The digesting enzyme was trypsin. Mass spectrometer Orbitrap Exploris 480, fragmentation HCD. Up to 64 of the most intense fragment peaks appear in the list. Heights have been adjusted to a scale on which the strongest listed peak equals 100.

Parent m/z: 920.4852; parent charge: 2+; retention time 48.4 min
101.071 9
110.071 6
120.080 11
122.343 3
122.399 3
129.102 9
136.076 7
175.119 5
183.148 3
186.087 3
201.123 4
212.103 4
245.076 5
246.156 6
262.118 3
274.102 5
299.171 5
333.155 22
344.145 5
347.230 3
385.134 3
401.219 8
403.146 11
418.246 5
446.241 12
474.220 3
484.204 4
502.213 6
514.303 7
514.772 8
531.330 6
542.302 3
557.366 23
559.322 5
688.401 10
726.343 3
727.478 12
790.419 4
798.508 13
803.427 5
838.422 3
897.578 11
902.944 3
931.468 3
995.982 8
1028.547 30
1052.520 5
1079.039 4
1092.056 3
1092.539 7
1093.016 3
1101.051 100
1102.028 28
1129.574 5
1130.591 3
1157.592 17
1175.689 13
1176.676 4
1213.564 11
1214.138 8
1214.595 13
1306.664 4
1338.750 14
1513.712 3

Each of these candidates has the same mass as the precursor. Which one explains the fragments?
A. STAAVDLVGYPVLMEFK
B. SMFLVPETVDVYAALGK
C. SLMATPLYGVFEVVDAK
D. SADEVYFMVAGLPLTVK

D, that is, SADEVYFMVAGLPLTVK.

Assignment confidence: near certain
Ions assigned:
557.366 → y5
1338.750 → y12
798.508 → y8
1175.689 → y11
727.478 → y7
120.080 → immonium F
897.578 → y9
403.146 → b4
129.102 → y1-H2O
136.076 → immonium Y
502.213 → b5
274.102 → b3
344.145 → internal-DEV
484.204 → b5-H2O
347.230 → y3
474.220 → a5
385.134 → b4-H2O